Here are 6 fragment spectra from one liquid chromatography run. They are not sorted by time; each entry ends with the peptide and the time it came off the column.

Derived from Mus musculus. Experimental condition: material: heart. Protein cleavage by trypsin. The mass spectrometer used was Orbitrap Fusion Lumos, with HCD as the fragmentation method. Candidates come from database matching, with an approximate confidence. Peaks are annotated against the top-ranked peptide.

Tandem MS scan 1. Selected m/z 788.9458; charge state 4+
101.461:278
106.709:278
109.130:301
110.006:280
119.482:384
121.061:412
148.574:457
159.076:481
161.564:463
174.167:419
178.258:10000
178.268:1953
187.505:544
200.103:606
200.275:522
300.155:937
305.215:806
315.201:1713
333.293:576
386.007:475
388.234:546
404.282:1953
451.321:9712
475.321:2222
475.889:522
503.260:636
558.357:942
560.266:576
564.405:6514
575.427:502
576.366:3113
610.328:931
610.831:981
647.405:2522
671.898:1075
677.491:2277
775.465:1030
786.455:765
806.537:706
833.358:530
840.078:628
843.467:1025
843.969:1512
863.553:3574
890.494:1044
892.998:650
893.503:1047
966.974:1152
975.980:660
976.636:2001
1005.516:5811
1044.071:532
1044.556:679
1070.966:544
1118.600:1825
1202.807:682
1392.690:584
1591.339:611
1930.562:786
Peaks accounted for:
451.321  y1 +K[+304.2071]
564.405  y2 +L
677.491  y3 +L
806.537  y4 +E
863.553  y5 +G
976.636  y6 +I
1202.807  y8 +LI
404.282  b1 +[+304.2071]-V
475.321  b2 +A
576.366  b3 +T
647.405  b4 +A
775.465  b5 +Q
890.494  b6 +D
1005.516  b7 +D
1118.600  b8 +I
558.357  b3-H2O
159.076  int(TG)
200.103  int(AQ)
300.155  int(IGE)
305.215  intact tag
Putative peptide: [+304.2071]-VATAQDDITGDGTTSNVLIIGELLK[+304.2071] (prob. 99%)
RT: 110.4 min

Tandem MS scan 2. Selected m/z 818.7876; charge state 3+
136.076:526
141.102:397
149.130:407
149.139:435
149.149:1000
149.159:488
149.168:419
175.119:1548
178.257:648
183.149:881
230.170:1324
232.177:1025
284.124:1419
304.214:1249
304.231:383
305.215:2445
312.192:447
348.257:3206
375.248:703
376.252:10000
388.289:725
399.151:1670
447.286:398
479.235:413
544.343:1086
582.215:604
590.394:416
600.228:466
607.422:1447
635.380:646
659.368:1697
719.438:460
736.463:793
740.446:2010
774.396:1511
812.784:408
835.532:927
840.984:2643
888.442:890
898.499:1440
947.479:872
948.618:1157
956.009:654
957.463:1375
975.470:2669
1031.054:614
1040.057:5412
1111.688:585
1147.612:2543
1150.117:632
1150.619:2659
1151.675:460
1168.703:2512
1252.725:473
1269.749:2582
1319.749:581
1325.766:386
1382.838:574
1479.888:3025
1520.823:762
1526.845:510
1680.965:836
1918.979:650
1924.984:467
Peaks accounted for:
175.119  y1 +R
607.422  y2 +K[+304.2071]
304.214  y2++
736.463  y3 +E
835.532  y4 +V
948.618  y5 +L
1111.688  y6 +Y
1168.703  y7 +G
1269.749  y8 +T
635.380  y8++
1382.838  y9 +I
1479.888  y10 +P
740.446  y10++
1680.965  y13 +GGS
840.984  y13++
898.499  y14++ +D
956.009  y15++ +D
1040.057  y17++ +PA
376.252  b1 +[+304.2071]-A
544.343  b3 +PA
659.368  b4 +D
774.396  b5 +D
888.442  b7 +GG
975.470  b8 +S
590.394  y2-NH3
719.438  y3-NH3
1151.675  y7-NH3
1252.725  y8-NH3
1031.054  y17-H2O++
957.463  b8-H2O
348.257  a1
947.479  a8
812.784  prec-H2O+++
284.124  int(PAD)
312.192  int(PIT)
399.151  int(PADD)
136.076  immonium Y
305.215  intact tag
Putative peptide: [+304.2071]-APADDGGSPITGYLVEK[+304.2071]R (prob. 99%)
RT: 60.2 min

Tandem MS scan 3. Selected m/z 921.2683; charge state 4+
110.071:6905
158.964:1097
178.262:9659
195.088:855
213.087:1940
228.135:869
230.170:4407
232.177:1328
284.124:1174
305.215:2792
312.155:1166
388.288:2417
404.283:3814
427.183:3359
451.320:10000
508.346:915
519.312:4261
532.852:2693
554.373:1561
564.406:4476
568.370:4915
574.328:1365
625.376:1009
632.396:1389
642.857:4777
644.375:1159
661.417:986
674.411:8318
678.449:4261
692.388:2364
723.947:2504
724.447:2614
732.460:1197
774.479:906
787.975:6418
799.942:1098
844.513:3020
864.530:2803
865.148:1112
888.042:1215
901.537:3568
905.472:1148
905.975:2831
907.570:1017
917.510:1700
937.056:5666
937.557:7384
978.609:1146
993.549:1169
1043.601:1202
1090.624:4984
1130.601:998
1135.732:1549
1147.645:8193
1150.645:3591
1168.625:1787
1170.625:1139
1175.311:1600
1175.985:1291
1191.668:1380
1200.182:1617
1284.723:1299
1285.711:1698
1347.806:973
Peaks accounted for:
451.320  y1 +K[+304.2071]
564.406  y2 +L
678.449  y3 +N
864.530  y4 +W
1090.624  y6 +PE
1147.645  y7 +G
574.328  y7++
1284.723  y8 +H
642.857  y8++
692.388  y9++ +V
905.472  y13++
404.283  b1 +[+304.2071]-V
519.312  b2 +D
632.396  b3 +I
532.852  b4++ +K[+304.2071]
1135.732  b5 +A
568.370  b5++
1347.806  b7 +PD
674.411  b7++
723.947  b8++ +V
787.975  b9++ +Q
844.513  b10++ +L
901.537  b11++ +N
937.056  b12++ +A
661.417  y3-NH3
1130.601  y7-NH3
195.088  int(HG)
213.087  int(PD)
228.135  int(VQ)
284.124  int(APD)
312.155  int(PDV)
427.183  int(PDVD)
732.460  int(DIK[+304.2071]A)
110.071  immonium H
305.215  intact tag
724.447  b8++ isotope
937.557  b12++ isotope
Putative peptide: [+304.2071]-VDIK[+304.2071]APDVQLNAPDVDVHGPEWNLK[+304.2071] (prob. 99%)
RT: 81.6 min

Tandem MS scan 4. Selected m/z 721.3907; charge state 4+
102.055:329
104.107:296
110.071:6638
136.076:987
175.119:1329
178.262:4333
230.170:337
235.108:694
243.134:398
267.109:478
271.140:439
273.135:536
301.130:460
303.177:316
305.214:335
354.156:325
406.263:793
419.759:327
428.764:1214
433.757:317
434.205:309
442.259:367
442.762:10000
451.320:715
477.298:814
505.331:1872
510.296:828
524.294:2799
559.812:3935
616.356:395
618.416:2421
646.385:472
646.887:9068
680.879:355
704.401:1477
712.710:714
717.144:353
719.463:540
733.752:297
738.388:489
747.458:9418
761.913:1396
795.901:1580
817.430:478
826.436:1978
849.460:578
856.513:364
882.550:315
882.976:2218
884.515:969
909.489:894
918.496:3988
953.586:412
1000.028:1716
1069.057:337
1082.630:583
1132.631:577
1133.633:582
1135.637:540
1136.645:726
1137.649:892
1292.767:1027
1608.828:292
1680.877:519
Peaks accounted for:
175.119  y1 +R
303.177  y2 +Q
882.550  y4 +FK[+304.2071]
953.586  y5 +A
477.298  y5++
1082.630  y6 +E
1292.767  y8 +PL
646.887  y8++
704.401  y9++ +D
761.913  y10++ +D
826.436  y11++ +E
882.976  y12++ +L
918.496  y13++ +A
1000.028  y14++ +Y
712.710  y15+++ +H
406.263  b1 +[+304.2071]-T
505.331  b2 +V
618.416  b3 +L
747.458  b4 +E
884.515  b5 +H
442.762  b5++
524.294  b6++ +Y
559.812  b7++ +A
616.356  b8++ +L
680.879  b9++ +E
738.388  b10++ +D
795.901  b11++ +D
817.430  y11-H2O++
909.489  y13-H2O++
433.757  b5-H2O++
719.463  a4
717.144  prec-NH3++++
235.108  int(YA)
243.134  int(LE)
267.109  int(EH)
273.135  int(HY-CO)
301.130  int(HY)
102.055  immonium E
110.071  immonium H
136.076  immonium Y
305.214  intact tag
Putative peptide: [+304.2071]-TVLEHYALEDDPLEAFK[+304.2071]QR (prob. 90%)
RT: 84.1 min

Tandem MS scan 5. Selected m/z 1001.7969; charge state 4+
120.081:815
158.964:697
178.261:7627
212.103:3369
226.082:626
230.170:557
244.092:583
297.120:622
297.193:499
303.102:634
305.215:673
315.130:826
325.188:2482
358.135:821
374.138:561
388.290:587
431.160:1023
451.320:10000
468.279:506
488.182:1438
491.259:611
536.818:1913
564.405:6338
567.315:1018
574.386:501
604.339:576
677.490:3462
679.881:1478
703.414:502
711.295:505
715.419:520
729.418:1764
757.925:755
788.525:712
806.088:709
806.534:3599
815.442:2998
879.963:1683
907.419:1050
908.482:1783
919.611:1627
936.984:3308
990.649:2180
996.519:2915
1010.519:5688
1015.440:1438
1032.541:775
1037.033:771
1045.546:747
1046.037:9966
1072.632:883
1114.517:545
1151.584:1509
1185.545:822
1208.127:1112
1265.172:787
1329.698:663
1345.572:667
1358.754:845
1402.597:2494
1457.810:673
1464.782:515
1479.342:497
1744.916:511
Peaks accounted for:
451.320  y1 +K[+304.2071]
564.405  y2 +L
677.490  y3 +L
806.534  y4 +E
919.611  y5 +L
990.649  y6 +A
468.279  b1 +[+304.2071]-Y
1072.632  b4 +GK[+304.2071]D
536.818  b4++
1358.754  b7 +ATN
679.881  b7++
729.418  b8++ +V
757.925  b9++ +G
815.442  b10++ +D
879.963  b11++ +E
908.482  b12++ +G
936.984  b13++ +G
1010.519  b14++ +F
1046.037  b15++ +A
1151.584  b17++ +PN
1208.127  b18++ +I
788.525  y4-H2O
1265.172  y21-H2O++
1037.033  b15-H2O++
212.103  int(PN)
226.082  int(EN-H2O)
244.092  int(EN)
297.120  int(NEA-H2O)
315.130  int(NEA)
325.188  int(PNI)
358.135  int(ENN)
567.315  int(PNILE)
120.081  immonium F
305.215  intact tag
Putative peptide: [+304.2071]-YGK[+304.2071]DATNVGDEGGFAPNILENNEALELLK[+304.2071] (prob. 99%)
RT: 99.7 min

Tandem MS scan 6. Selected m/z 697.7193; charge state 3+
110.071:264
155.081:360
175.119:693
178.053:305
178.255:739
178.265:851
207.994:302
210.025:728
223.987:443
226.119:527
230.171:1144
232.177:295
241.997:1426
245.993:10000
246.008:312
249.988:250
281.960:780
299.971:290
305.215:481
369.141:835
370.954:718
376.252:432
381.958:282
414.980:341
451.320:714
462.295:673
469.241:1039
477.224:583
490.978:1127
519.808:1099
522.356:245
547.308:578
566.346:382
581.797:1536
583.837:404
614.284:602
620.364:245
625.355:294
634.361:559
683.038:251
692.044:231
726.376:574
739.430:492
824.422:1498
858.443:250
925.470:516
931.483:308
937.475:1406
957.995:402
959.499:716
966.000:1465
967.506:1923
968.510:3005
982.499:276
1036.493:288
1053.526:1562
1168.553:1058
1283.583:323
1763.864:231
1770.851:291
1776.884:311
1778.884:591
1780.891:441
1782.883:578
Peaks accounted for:
175.119  y1 +R
477.224  y4 +C[+57.0215]AA
614.284  y5 +H
824.422  y7 +PL
925.470  y8 +T
1053.526  y9 +Q
1168.553  y10 +D
1283.583  y11 +D
858.443  y12++ +K[+304.2071]
376.252  b1 +[+304.2071]-A
462.295  b3++ +K[+304.2071]D
519.808  b4++ +D
583.837  b5++ +Q
634.361  b6++ +T
739.430  b8++ +PL
1036.493  y9-NH3
625.355  b6-H2O++
692.044  prec-NH3+++
110.071  immonium H
305.215  intact tag
Putative peptide: [+304.2071]-AK[+304.2071]DDQTPLHC[+57.0215]AAR (prob. 90%)
RT: 18.5 min